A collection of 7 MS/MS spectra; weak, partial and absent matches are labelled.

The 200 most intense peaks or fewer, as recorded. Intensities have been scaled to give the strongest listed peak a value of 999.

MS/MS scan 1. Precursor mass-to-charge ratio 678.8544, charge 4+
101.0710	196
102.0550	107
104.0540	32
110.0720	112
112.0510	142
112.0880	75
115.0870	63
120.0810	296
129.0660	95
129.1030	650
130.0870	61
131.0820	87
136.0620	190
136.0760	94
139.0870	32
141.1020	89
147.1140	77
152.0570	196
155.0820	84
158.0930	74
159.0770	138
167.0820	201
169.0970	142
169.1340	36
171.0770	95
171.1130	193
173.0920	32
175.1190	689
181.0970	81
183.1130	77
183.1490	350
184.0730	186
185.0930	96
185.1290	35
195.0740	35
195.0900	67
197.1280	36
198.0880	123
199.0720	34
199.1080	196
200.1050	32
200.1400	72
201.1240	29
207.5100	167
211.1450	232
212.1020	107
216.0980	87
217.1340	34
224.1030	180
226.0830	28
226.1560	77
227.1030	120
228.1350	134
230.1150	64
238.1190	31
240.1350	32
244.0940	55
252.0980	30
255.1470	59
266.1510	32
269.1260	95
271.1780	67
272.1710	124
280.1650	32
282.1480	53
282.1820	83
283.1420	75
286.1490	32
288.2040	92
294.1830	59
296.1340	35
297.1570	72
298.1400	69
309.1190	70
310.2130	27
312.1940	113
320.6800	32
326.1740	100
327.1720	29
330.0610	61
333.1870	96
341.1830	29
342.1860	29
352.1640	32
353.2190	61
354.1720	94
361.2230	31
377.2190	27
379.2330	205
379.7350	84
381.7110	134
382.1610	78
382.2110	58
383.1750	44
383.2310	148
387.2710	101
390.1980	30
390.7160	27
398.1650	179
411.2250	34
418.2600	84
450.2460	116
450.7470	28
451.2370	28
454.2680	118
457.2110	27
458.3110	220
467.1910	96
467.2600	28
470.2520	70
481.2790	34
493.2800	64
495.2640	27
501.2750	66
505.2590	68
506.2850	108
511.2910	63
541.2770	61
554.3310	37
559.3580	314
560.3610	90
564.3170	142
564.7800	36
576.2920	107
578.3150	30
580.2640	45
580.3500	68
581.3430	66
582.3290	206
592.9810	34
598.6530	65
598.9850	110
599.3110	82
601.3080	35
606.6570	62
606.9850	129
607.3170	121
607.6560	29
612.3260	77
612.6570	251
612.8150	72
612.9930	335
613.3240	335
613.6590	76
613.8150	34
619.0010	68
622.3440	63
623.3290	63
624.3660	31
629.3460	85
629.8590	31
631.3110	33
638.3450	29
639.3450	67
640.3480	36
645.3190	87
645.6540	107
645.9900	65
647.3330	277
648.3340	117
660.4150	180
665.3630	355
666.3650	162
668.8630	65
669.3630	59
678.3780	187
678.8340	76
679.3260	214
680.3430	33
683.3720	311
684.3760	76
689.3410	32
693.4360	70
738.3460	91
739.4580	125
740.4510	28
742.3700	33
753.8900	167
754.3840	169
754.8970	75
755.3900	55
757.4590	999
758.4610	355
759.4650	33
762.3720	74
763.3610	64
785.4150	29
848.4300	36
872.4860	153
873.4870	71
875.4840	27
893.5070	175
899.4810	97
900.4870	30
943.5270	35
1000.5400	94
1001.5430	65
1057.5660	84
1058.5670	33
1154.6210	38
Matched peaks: 175.1190 = y1, 288.2040 = y2, 387.2710 = y3, 458.3110 = y4, 559.3580 = y5, 660.4150 = y6, 757.4590 = y7, 379.2330 = y7^2, 872.4860 = y8, 943.5270 = y9, 1000.5400 = y10, 1057.5660 = y11, 1154.6210 = y12, 199.1080 = b2, 312.1940 = b3, 383.2310 = b4, 454.2680 = b5, 511.2910 = b6, 582.3290 = b7, 683.3720 = b8, 893.5070 = b10, 158.0930 = y1-NH3, 271.1780 = y2-NH3, 739.4580 = y7-H2O, 612.3260 = y13-H3PO4^2, 668.8630 = y14-H3PO4^2, 181.0970 = b2-H2O, 294.1830 = b3-H2O, 493.2800 = b6-H2O, 564.3170 = b7-H2O, 665.3630 = b8-H2O, 171.1130 = a2, 554.3310 = a7, 200.1050 = int. AAG, 212.1020 = int. PGG, 230.1150 = int. GAT, 244.0940 = int. GAD, 282.1820 = int. PIA, 283.1420 = int. PGGA, 310.2130 = int. PIV, 353.2190 = int. PIAA, 398.1650 = int. PGGAD, 481.2790 = int. PIAAGA, 101.0710 = imm(Q), 112.0880 = imm(R-NH3), 379.7350 = y7^2 isotope, 560.3610 = y5 isotope, 666.3650 = b8-H2O isotope, 669.3630 = y14-H3PO4^2 isotope, 684.3760 = b8 isotope, 758.4610 = y7 isotope, 759.4650 = y7 2nd isotope, 873.4870 = y8 isotope, 1001.5430 = y10 isotope, 1058.5670 = y11 isotope
Likeliest peptide: TPIAAGATPIVQSALS[Phospho]PGGADPTTAVLR, 90%; TPIAAGATPIVQS[Phospho]ALSPGGADPTTAVLR, 5%
Backbone bonds with an ion: 20 of 27; Organism: Neurospora crassa

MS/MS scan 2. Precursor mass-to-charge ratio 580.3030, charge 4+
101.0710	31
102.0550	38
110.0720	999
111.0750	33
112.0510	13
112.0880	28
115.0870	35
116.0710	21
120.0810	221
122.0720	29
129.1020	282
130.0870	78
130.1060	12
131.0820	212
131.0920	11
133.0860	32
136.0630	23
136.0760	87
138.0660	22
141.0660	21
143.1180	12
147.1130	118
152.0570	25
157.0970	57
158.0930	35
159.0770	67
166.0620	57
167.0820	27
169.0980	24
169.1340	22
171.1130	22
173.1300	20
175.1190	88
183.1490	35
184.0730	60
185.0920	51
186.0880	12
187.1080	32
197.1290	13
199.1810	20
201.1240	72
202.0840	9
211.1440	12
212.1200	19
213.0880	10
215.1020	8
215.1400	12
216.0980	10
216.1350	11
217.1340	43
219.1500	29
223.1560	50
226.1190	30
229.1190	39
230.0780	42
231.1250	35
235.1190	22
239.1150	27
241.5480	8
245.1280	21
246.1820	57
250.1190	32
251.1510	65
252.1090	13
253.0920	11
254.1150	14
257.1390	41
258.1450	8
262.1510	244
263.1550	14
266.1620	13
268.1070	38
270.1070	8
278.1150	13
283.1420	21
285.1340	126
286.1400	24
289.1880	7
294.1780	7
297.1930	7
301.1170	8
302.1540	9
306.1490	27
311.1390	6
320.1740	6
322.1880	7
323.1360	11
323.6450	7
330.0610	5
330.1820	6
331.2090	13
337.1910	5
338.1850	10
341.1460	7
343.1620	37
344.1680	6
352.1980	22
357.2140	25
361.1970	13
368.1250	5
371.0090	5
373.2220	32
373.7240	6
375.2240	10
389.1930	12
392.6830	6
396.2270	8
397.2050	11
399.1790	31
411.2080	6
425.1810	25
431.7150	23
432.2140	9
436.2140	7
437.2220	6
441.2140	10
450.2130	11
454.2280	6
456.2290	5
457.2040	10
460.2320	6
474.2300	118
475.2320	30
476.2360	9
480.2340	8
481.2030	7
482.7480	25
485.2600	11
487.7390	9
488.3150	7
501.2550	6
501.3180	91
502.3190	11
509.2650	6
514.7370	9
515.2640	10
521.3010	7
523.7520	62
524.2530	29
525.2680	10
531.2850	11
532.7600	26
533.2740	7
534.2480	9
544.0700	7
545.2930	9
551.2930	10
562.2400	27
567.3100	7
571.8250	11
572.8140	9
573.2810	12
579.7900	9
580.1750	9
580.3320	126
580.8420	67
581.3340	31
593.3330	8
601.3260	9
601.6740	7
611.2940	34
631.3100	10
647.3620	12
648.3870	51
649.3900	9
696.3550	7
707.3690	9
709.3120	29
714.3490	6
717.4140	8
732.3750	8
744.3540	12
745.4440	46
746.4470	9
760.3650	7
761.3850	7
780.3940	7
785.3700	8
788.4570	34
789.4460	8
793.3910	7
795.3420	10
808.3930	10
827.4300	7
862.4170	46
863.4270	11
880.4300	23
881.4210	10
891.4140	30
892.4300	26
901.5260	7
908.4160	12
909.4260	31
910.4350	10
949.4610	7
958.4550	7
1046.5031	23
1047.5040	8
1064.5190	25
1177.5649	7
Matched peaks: 175.1190 = y1, 331.2090 = y3, 501.3180 = y5, 648.3870 = y6, 745.4440 = y7, 373.2220 = y7^2, 266.1620 = b2, 525.2680 = b14^3, 696.3550 = b19^3, 158.0930 = y1-NH3, 909.4260 = y8-NH3, 862.4170 = y16-NH3^2, 320.1740 = b3-NH3, 217.1340 = b4-NH3^2, 396.2270 = b7-NH3^2, 286.1400 = int. TSP, 322.1880 = int. HAI, 102.0550 = imm(E), 110.0720 = imm(H), 112.0880 = imm(R-NH3), 120.0810 = imm(F), 111.0750 = imm(H) isotope, 373.7240 = y7^2 isotope, 502.3190 = y5 isotope, 649.3900 = y6 isotope, 746.4470 = y7 isotope, 910.4350 = y8-NH3 isotope
Likeliest peptide: KHAIKETSPIGETT[Phospho]PFGIVGR, 45%; KHAIKETS[Phospho]PIGETTPFGIVGR, 30%; KHAIKETSPIGET[Phospho]TPFGIVGR, 10%
Organism: Neurospora crassa

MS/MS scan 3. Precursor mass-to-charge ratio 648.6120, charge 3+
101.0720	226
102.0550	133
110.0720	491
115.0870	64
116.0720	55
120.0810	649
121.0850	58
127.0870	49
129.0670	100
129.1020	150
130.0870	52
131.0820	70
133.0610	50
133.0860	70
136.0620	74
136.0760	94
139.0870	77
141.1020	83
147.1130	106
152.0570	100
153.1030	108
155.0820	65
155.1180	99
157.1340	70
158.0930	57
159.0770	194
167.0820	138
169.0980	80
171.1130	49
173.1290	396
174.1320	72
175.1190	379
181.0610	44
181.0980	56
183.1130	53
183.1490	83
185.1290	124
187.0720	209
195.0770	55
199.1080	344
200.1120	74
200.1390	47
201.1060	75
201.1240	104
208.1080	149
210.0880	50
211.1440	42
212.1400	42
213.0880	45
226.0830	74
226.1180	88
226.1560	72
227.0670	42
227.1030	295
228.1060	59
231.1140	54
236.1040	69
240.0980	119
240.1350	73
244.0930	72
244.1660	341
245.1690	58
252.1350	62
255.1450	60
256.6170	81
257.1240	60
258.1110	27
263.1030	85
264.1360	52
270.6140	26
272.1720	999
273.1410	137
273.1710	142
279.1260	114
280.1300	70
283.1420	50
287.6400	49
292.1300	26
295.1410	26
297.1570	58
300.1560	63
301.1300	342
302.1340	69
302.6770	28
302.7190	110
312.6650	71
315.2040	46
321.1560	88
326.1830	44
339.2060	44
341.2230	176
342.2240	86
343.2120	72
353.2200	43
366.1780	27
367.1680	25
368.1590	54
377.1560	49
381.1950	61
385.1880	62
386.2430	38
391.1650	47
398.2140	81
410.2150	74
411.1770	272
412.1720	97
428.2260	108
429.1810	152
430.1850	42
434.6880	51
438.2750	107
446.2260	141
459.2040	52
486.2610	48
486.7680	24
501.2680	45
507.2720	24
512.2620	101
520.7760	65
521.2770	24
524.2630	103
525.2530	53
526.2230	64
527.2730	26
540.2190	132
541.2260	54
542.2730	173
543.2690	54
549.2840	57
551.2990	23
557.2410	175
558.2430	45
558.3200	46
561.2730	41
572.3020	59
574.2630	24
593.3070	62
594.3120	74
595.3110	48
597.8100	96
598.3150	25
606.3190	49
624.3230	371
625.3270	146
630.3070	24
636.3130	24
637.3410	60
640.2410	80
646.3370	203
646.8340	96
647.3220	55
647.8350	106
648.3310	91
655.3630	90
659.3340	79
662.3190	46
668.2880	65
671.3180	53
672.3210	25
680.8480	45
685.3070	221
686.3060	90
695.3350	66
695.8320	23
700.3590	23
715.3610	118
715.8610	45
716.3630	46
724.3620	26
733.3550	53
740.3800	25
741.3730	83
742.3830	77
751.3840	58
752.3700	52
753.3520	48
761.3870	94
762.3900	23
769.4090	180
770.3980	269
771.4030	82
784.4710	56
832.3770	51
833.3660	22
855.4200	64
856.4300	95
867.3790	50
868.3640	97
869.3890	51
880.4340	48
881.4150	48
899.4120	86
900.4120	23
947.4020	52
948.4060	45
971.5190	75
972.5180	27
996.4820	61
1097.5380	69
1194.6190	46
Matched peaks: 175.1190 = y1, 856.4300 = y6, 520.7760 = y8^2, 1097.5380 = y9, 549.2840 = y9^2, 187.0720 = b2, 429.1810 = b5, 158.0930 = y1-NH3, 512.2620 = y8-NH3^2, 159.0770 = a2, 101.0720 = imm(Q), 110.0720 = imm(H), 430.1850 = b5 isotope, 521.2770 = y8^2 isotope
Likeliest peptide: ADQGGS[Phospho]NHGIARTS[Phospho]RTR, 30%; ADQGGS[Phospho]NHGIARTSRT[Phospho]R, 25%; ADQGGS[Phospho]NHGIART[Phospho]SRTR, 15%; ADQGGSNHGIARTS[Phospho]RT[Phospho]R, 10%

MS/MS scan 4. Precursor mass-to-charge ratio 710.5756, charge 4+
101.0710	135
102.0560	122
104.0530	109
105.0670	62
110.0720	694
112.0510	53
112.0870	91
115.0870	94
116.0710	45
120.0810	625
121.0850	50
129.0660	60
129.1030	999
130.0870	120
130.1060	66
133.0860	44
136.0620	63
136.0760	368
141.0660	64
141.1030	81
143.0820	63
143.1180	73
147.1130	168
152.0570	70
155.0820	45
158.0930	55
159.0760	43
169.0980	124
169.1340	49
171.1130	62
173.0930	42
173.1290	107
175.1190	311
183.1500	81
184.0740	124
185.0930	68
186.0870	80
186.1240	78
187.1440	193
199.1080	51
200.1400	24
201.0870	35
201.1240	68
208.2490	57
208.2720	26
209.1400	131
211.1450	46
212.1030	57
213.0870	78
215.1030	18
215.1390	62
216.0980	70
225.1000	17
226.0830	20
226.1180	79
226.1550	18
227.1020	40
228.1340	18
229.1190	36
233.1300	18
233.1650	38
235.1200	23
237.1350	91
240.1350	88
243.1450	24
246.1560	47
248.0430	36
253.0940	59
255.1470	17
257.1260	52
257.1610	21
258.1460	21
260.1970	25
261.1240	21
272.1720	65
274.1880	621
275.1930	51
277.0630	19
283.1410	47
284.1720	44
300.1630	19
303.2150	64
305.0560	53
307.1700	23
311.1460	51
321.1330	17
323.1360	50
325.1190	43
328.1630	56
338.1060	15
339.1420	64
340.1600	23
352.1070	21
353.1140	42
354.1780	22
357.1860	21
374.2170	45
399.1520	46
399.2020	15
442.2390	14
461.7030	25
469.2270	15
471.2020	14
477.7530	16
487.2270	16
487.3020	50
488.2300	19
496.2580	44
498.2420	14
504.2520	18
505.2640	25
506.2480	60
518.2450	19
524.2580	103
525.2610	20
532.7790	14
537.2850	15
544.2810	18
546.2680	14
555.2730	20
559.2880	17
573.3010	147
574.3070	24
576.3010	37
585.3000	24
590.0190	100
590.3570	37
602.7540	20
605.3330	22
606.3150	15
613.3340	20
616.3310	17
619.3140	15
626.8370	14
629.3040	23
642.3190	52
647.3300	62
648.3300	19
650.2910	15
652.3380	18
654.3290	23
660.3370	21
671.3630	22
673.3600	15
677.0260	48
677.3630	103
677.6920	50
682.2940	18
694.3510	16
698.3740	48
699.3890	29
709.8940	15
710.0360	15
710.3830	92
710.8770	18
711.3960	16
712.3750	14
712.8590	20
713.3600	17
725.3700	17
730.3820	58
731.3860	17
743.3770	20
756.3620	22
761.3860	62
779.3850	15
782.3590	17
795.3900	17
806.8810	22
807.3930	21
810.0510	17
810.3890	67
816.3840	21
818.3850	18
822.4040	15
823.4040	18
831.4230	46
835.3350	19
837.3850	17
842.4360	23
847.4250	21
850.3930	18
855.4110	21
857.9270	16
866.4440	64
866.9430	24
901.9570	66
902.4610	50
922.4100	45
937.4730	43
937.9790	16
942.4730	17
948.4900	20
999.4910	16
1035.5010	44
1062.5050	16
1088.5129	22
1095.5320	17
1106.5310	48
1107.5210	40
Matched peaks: 175.1190 = y1, 274.1880 = y2, 573.3010 = y5, 602.7540 = y10^2, 837.3850 = y14^2, 186.1240 = b2, 243.1450 = b3, 524.2580 = b6, 922.4100 = b10, 461.7030 = b10^2, 518.2450 = b11^2, 158.0930 = y1-NH3, 257.1610 = y2-NH3, 642.3190 = y6-H3PO4, 743.3770 = y7-H3PO4, 1106.5310 = y10-H3PO4, 650.2910 = y11-H2O^2, 169.0980 = b2-NH3, 226.1180 = b3-NH3, 506.2480 = b6-H2O, 857.9270 = b17-H2O^2, 339.1420 = int. GSGH, 357.1860 = int. NNK, 399.1520 = int. PDAD, 488.2300 = int. MNNK, 102.0560 = imm(E), 104.0530 = imm(M), 110.0720 = imm(H), 112.0870 = imm(R-NH3), 275.1930 = y2 isotope, 525.2610 = b6 isotope, 574.3070 = y5 isotope
Likeliest peptide: GKGSGHPDADLMNNKLPEHTS[Phospho]PSDVR, 85%
Backbone bonds with an ion: 10 of 25; Organism: Neurospora crassa

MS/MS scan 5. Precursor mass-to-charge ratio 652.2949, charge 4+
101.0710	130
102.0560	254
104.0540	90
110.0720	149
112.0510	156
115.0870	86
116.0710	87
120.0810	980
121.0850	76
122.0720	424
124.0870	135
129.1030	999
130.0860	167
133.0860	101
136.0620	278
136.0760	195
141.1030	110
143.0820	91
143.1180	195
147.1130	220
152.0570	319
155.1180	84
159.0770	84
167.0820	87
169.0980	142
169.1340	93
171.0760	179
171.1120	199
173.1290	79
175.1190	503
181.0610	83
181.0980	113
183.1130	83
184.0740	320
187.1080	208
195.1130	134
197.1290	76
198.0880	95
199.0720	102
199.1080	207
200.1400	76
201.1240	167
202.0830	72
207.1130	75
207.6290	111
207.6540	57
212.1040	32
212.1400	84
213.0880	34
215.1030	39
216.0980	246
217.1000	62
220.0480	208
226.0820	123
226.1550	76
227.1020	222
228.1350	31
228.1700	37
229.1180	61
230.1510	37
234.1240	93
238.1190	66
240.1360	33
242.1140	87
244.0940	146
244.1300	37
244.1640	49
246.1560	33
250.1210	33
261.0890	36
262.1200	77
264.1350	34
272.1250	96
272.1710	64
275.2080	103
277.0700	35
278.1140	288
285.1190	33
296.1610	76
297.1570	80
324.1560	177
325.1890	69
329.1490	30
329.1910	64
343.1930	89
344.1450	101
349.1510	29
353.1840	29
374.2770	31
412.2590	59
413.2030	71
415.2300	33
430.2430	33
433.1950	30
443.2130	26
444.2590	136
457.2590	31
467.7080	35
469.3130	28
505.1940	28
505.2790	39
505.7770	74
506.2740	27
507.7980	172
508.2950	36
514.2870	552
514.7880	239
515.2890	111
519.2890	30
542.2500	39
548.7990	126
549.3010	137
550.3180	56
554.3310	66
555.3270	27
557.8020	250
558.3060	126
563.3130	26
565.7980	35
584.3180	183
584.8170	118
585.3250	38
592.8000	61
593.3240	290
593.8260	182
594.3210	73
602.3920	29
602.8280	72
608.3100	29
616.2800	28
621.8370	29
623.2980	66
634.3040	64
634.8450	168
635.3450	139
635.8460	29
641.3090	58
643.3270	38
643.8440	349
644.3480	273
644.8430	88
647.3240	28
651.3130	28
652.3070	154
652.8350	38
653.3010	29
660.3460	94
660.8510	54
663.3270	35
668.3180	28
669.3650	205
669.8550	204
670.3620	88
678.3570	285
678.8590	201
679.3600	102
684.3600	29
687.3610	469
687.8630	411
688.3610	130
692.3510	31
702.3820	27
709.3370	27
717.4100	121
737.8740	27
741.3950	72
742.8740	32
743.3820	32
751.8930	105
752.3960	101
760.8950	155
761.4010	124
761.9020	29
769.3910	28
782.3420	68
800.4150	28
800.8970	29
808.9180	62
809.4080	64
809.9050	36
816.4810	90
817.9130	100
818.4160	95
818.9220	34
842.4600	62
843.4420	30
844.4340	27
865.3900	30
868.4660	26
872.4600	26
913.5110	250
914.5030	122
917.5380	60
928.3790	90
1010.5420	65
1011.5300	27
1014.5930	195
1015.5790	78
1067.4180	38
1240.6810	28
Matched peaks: 147.1130 = y1, 275.2080 = y2, 374.2770 = y3, 602.3920 = y5, 717.4100 = y6, 816.4810 = y7, 917.5380 = y8, 1014.5930 = y9, 507.7980 = y9^2, 1240.6810 = y11, 669.3650 = y12^2, 244.0940 = b2, 1067.4180 = b18^2, 129.1030 = y1-H2O, 130.0860 = y1-NH3, 563.3130 = y10-H2O^2, 226.0820 = b2-H2O, 216.0980 = a2, 101.0710 = imm(Q), 102.0560 = imm(E), 217.1000 = a2 isotope, 508.2950 = y9^2 isotope
Likeliest peptide: NENTQS[Phospho]RDDEPPEPTVDEVVKK, 55%; NENT[Phospho]QSRDDEPPEPTVDEVVKK, 35%
Organism: Neurospora crassa

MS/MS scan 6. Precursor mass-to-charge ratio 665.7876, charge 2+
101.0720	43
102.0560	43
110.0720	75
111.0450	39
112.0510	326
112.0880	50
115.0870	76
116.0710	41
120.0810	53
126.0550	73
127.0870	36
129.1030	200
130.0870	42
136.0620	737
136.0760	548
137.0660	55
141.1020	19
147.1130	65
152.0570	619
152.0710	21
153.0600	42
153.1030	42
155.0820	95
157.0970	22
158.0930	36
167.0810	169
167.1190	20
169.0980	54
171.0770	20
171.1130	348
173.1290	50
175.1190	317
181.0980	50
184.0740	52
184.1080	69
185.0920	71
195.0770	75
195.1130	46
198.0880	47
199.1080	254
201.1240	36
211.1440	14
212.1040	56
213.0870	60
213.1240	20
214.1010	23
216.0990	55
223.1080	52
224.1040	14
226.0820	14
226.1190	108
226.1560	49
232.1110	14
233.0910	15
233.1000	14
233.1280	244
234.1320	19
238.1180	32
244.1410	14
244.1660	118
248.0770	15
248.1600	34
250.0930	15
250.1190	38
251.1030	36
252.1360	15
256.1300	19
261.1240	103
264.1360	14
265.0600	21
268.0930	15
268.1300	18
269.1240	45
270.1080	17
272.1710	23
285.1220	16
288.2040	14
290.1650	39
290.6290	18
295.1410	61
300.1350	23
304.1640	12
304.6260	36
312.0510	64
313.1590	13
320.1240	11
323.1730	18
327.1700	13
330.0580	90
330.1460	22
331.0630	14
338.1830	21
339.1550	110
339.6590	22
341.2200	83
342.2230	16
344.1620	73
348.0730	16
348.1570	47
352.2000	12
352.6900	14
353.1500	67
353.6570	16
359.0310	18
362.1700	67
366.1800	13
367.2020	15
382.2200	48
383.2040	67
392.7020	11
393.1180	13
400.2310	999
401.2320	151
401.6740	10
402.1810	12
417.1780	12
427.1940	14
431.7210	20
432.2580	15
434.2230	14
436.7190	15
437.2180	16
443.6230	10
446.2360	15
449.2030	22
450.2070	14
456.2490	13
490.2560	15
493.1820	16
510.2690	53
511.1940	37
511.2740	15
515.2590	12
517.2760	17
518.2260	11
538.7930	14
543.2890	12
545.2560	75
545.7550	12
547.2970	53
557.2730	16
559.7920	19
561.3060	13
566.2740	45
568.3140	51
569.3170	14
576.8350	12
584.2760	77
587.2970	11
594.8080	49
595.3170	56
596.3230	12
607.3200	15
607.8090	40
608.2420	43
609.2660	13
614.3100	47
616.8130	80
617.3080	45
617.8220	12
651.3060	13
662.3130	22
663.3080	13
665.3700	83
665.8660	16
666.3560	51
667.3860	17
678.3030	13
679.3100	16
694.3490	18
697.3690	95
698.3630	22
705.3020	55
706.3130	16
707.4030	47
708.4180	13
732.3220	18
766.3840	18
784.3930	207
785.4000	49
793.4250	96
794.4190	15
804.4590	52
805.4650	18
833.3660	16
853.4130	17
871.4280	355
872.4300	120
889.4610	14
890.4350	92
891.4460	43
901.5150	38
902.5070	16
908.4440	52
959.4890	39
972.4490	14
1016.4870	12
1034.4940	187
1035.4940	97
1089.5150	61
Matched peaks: 175.1190 = y1, 400.2310 = y3, 515.2590 = y4, 199.1080 = b2, 362.1700 = b3, 449.2030 = b4, 158.0930 = y1-NH3, 382.2200 = y3-H2O, 383.2040 = y3-NH3, 584.2760 = y5-H3PO4, 697.3690 = y6-H3PO4, 784.3930 = y7-H3PO4, 392.7020 = y7-H3PO4^2, 871.4280 = y8-H3PO4, 1034.4940 = y9-H3PO4, 566.2740 = y10-H3PO4^2, 181.0980 = b2-H2O, 344.1620 = b3-H2O, 518.2260 = b5-H2O, 833.3660 = b8-H3PO4, 171.1130 = a2, 330.1460 = int. PYS-H2O, 348.1570 = int. PYS, 101.0720 = imm(Q), 112.0880 = imm(R-NH3), 136.0760 = imm(Y), 401.2320 = y3 isotope, 450.2070 = b4 isotope, 785.4000 = y7-H3PO4 isotope, 872.4300 = y8-H3PO4 isotope, 1035.4940 = y9-H3PO4 isotope
Likeliest peptide: TPYSSIS[Phospho]DPQR, 90%; TPYSS[Phospho]ISDPQR, 10%
Backbone bonds with an ion: 6 of 10; Organism: Neurospora crassa

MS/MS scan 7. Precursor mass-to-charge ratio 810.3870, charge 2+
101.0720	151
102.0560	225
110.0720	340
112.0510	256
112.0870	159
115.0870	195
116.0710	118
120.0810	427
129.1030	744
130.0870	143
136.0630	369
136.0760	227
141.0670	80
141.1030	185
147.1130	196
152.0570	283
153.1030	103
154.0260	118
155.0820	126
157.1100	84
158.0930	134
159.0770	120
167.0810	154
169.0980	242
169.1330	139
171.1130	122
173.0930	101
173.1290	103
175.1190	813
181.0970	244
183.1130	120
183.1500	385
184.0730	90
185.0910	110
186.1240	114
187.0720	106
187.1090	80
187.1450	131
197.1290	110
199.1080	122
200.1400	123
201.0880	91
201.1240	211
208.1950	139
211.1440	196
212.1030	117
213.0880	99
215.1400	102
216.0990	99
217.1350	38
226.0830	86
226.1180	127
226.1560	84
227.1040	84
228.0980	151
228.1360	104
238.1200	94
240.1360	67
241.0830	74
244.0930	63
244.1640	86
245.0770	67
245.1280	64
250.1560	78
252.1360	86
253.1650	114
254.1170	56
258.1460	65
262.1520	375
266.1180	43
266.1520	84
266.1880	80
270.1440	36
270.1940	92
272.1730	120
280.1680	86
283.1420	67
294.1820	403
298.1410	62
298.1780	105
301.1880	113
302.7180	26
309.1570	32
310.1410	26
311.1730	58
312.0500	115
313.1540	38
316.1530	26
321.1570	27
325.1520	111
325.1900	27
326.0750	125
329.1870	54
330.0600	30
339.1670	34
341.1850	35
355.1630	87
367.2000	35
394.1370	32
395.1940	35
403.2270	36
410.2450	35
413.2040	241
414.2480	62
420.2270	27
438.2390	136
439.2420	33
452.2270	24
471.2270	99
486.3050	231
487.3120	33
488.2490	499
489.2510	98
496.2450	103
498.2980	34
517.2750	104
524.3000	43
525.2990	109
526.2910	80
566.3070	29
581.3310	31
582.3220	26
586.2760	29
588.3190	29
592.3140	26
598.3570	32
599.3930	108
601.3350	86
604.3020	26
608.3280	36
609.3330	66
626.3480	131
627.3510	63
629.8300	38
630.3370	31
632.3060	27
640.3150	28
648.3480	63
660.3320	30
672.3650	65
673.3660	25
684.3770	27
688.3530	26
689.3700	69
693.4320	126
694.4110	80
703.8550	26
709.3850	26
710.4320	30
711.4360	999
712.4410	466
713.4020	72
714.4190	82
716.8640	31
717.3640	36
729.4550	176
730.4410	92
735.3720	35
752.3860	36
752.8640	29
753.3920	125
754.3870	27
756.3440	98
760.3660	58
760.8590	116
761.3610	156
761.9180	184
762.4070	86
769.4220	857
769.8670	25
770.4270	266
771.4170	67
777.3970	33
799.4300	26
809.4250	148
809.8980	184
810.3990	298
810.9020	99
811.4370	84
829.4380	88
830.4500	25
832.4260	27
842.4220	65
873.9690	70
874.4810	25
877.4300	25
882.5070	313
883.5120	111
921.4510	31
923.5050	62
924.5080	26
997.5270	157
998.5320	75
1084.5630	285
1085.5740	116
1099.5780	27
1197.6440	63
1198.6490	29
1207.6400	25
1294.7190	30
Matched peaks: 175.1190 = y1, 262.1520 = y2, 488.2490 = y4, 601.3350 = y5, 672.3650 = y6, 769.4220 = y7, 882.5070 = y8, 997.5270 = y9, 1084.5630 = y10, 1197.6440 = y11, 1294.7190 = y12, 326.0750 = b3, 157.1100 = y1-H2O, 158.0930 = y1-NH3, 245.1280 = y2-NH3, 471.2270 = y4-NH3, 752.3860 = y7-NH3, 689.3700 = y13-H3PO4^2, 228.0980 = b3-H3PO4, 325.1520 = b4-H3PO4, 438.2390 = b5-H3PO4, 280.1680 = int. PLS-H2O, 298.1410 = int. LSD-H2O, 298.1780 = int. PLS, 316.1530 = int. LSD, 413.2040 = int. PLSD, 526.2910 = int. PLSDL, 102.0560 = imm(E), 112.0870 = imm(R-NH3), 439.2420 = b5-H3PO4 isotope, 489.2510 = y4 isotope, 673.3660 = y6 isotope, 770.4270 = y7 isotope, 883.5120 = y8 isotope, 998.5320 = y9 isotope, 1085.5740 = y10 isotope, 1198.6490 = y11 isotope
Likeliest peptide: SGT[Phospho]PLSDLPALPESR, 90%; S[Phospho]GTPLSDLPALPESR, 10%
Backbone bonds with an ion: 11 of 14; Organism: Neurospora crassa

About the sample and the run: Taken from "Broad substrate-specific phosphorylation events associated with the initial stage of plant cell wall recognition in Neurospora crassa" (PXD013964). Sample origin: Neurospora crassa. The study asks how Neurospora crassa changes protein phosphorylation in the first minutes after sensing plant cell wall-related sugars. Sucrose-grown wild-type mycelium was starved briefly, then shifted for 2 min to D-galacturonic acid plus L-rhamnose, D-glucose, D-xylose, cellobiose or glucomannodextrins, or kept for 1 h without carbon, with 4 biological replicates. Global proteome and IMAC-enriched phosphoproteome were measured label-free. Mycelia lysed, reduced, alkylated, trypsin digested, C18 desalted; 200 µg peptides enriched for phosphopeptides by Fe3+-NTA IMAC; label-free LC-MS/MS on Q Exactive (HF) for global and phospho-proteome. The peptides result from digestion with trypsin.